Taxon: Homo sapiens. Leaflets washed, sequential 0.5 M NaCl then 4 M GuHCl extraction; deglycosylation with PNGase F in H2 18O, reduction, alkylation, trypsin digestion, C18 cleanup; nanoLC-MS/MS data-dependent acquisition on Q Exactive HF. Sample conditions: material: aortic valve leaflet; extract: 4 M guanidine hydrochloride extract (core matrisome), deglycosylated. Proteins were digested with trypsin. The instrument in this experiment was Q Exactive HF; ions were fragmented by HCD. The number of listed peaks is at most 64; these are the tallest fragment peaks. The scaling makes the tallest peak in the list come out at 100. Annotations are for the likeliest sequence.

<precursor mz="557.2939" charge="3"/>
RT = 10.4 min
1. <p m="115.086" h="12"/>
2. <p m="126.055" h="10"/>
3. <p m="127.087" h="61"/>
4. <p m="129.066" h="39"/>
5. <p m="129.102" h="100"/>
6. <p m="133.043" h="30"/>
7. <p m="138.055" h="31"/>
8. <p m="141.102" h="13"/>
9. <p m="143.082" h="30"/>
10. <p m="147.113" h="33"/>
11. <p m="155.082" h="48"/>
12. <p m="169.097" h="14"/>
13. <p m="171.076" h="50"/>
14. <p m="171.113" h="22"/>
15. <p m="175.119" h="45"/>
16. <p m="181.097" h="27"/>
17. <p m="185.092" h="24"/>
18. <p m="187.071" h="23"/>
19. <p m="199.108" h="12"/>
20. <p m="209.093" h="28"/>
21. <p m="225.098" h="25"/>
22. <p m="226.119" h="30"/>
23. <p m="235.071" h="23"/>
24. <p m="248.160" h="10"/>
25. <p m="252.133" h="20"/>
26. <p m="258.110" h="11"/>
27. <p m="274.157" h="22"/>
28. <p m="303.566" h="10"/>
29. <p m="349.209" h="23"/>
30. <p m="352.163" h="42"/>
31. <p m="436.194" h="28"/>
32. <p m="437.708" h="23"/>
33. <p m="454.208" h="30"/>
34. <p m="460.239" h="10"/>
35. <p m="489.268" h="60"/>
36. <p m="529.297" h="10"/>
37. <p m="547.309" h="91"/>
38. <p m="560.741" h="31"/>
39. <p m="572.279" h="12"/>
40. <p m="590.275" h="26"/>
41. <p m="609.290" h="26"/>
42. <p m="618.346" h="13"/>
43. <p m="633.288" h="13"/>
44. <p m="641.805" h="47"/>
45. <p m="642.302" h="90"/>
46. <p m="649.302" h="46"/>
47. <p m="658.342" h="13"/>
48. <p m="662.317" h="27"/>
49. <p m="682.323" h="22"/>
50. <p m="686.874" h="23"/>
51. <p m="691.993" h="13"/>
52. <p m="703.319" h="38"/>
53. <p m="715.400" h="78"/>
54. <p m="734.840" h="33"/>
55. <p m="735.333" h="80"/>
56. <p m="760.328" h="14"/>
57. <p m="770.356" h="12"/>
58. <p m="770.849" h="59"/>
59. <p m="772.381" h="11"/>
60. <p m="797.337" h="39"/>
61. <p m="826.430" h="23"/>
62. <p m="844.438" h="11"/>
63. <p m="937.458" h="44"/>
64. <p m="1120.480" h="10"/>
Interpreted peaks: y1 (147.113); y2 (248.160); y3 (349.209); y5 (547.309); y5++ (274.157); y6 (618.346); y7 (715.400); y8 (844.438); y13++ (686.874); b8 (826.430); y1-H2O (129.102); y5-H2O (529.297); b2-H2O (209.093); b9-H2O (937.458); a2 (199.108); int. TTKE (460.239); int. PTTTKE (658.342)
Sequence: EPAPTTTKEPAPTTTK
P(correct): 99%
Not ruled out: -
Modified residues: none
Formula: C72H120N18O27
Theoretical neutral mass: 1668.8570 Da
Precursor mass error: +1.7 ppm
Explained intensity: 28%
Backbone bonds with an ion: 8 of 15
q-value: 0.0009
Protein match: Proteoglycan 4 (PRG4, Q92954)
Location: 411-426
Measured neutral mass: 1668.860 Da
Apparently also in the isolation window: HSQTIDDPQC(cam)PSGTK [z=3] - b2 (225.098); b4 (454.208); y5 (489.268); y6 (649.302); b7 (797.337)